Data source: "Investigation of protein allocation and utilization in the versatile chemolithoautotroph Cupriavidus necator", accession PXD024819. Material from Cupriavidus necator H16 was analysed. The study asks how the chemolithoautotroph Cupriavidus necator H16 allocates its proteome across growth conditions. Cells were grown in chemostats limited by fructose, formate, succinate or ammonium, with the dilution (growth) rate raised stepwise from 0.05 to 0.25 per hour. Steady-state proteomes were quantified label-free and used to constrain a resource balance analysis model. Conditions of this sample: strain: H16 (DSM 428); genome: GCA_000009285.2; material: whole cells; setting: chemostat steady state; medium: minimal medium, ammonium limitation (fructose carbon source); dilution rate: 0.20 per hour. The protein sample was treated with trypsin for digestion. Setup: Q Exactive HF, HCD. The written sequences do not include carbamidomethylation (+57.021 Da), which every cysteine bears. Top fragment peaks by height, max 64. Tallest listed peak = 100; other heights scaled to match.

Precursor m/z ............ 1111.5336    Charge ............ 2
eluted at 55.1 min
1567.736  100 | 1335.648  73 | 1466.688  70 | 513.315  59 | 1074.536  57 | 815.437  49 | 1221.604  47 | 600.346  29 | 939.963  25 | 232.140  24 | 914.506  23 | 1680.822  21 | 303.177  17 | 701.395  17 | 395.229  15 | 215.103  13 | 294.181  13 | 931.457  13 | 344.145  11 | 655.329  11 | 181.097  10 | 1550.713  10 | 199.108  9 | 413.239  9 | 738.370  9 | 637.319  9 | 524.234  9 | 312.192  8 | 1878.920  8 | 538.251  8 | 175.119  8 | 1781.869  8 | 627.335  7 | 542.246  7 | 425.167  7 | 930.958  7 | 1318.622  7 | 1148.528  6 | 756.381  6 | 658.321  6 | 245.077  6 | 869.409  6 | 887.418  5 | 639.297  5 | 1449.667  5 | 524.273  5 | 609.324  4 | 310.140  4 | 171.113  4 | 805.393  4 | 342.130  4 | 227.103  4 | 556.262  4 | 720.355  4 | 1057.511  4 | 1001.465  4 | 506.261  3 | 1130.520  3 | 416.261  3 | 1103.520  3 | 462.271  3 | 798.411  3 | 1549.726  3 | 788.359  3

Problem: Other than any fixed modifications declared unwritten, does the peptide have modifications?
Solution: No.

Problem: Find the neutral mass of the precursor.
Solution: Result 2221.053 Da; calc: (m/z − 1.00728) × 2.

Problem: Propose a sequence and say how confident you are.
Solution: VDEPTLTMNFCVNTSPLAGR
Estimated confidence: secure, 99%
Next best: none

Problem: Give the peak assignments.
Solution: 171.113 is int(PT-CO), 175.119 is y1, 181.097 is int(PT-H2O), 199.108 is int(PT), 215.103 is b2, 227.103 is int(EP), 232.140 is y2, 245.077 is int(DE), 294.181 is int(PTL-H2O), 303.177 is y3, 312.192 is int(PTL), 342.130 is int(DEP), 344.145 is b3, 413.239 is int(PTLT), 416.261 is y4, 513.315 is y5, 524.234 is b5-H2O, 542.246 is b5, 600.346 is y6, 627.335 is a6, 637.319 is b6-H2O, 655.329 is b6, 658.321 is int(PTLTMN), 701.395 is y7, 738.370 is b7-H2O, 756.381 is b7, 798.411 is y8-NH3, 815.437 is y8, 869.409 is b8-H2O, 887.418 is b8, 914.506 is y9, 930.958 is y17-H2O++, 931.457 is y17-NH3++, 939.963 is y17++, 1001.465 is b9, 1057.511 is y10-NH3, 1074.536 is y10, 1130.520 is b10-H2O, 1148.528 is b10, 1221.604 is y11, 1318.622 is y12-NH3, 1335.648 is y12, 1449.667 is y13-NH3, 1466.688 is y13, 1549.726 is y14-H2O, 1550.713 is y14-NH3, 1567.736 is y14, 1680.822 is y15, 1781.869 is y16, 1878.920 is y17